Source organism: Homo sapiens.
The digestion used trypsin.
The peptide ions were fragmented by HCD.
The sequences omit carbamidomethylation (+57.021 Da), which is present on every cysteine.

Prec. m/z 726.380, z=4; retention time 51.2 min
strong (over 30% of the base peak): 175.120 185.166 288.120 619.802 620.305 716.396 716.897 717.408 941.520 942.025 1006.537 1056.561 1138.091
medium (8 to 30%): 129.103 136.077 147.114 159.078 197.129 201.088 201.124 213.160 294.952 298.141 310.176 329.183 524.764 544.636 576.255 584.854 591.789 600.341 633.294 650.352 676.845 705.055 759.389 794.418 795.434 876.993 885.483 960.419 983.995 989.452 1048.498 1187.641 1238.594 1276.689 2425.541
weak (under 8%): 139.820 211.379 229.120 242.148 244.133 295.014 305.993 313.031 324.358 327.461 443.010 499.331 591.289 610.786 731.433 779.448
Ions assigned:
147.114  y1
310.176  y2
650.352  y5
876.993  y15++
941.520  y16++
1056.561  y18++
1138.091  y19++
1187.641  y20++
242.148  b3
329.183  b4
129.103  y1-H2O
288.120  internal SAE
136.077  Y immonium
942.025  y16++ iso1
Suggested sequence: GAISAEVYTEEDAASYVRKVIPKDYK
How sure: highly likely, 90%
Chemical formula: C130H204N32O43; Calculated monoisotopic mass: 2901.4760 Da; Explained intensity: 28%; Bond coverage: 10 of 25; From protein: cAMP-dependent protein kinase type I-alpha regulatory subunit (PRKAR1A, P10644); Measured neutral mass: 2901.491 Da; Order taken from the database: G1-I3, A5-E6, T9-E10, D12-I21, P22-D24